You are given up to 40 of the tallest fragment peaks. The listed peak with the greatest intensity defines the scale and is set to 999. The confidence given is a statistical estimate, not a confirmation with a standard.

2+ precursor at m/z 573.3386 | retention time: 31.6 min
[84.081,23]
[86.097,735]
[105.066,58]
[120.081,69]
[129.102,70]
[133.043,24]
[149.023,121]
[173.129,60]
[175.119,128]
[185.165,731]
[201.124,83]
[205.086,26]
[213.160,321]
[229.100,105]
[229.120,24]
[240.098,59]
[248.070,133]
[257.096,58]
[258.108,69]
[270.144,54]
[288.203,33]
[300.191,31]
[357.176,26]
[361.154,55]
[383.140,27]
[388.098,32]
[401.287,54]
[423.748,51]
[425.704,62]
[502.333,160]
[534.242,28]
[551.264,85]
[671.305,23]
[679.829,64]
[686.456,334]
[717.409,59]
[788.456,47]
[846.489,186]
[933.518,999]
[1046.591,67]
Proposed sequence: VLSC[Carbamidomethyl]LATLLR 99%
PTMs: carbamidomethylation on C4
Formula: C50H92N14O14S
Theoretical neutral mass: 1144.6638 Da
Protein match: RRP12-like protein (RRP12, Q5JTH9)
Species: Homo sapiens
Measured neutral mass: 1144.663 Da
Fragment annotation: 86.097 (immonium L/I), 133.043 (immonium C(cam)), 173.129 (int(LS-CO)), 175.119 (y1), 185.165 (a2), 201.124 (int(LS)), 213.160 (b2), 248.070 (int(SC[Carbamidomethyl])), 288.203 (y2), 300.191 (b3), 361.154 (int(LSC[Carbamidomethyl])), 401.287 (y3), 423.748 (y7++), 502.333 (y4), 686.456 (y6), 846.489 (y7), 933.518 (y8), 1046.591 (y9)

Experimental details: The material is from Homo sapiens. The sample: run type: fraction series; strain: Hep3B; material: cells; health: hepatocellular carcinoma; method: Q Exactive, data-dependent LC-MS/MS; fraction: fraction 23. Peptides were fragmented with HCD.